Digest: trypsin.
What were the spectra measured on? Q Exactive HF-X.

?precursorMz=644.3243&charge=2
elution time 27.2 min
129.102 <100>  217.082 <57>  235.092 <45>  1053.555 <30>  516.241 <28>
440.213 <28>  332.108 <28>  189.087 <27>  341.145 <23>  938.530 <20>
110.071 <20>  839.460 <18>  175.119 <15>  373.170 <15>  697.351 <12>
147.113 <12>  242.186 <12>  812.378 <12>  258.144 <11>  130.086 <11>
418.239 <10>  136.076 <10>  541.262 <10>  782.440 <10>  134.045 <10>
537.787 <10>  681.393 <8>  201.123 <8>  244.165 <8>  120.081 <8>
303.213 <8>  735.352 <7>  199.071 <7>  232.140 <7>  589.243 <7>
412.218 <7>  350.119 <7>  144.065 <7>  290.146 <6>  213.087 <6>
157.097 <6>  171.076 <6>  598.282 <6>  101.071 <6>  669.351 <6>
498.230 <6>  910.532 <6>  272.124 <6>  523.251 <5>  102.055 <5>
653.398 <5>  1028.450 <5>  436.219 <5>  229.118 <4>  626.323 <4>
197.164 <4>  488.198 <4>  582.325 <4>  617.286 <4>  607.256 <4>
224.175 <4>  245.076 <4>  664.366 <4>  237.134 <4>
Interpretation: KLPDQVTGVDTD
How sure: 99%
Competing matches: n/a
Modified residues: none; Theoretical neutral mass: 1286.6354 Da; Explained intensity: 49%; Backbone bonds with an ion: 8 of 11; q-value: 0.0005; Precursor neutral mass: 1286.634 Da; Residues whose order the peaks leave open: K1-L2, P3-Q5
Interpreted peaks:
Imm-Q: 101.07
y1: 134.05
y2-H2O: 217.08
b2-H2O: 224.18
y2: 235.09
b2: 242.19
int. VTG: 258.14
int. GVD: 272.12
y3-H2O: 332.11
int. PDQ: 341.15
y3: 350.12
int. TGVD: 373.17
int. PDQV: 440.21
y5-H2O: 488.20
int. PDQVT: 541.26
b5: 582.33
y6-H2O: 589.24
int. PDQVTG: 598.28
y6: 607.26
a6: 653.40
b6-NH3: 664.37
b6: 681.39
b7: 782.44
b8: 839.46
a9: 910.53
b9: 938.53
y10-H2O: 1028.45
b10: 1053.56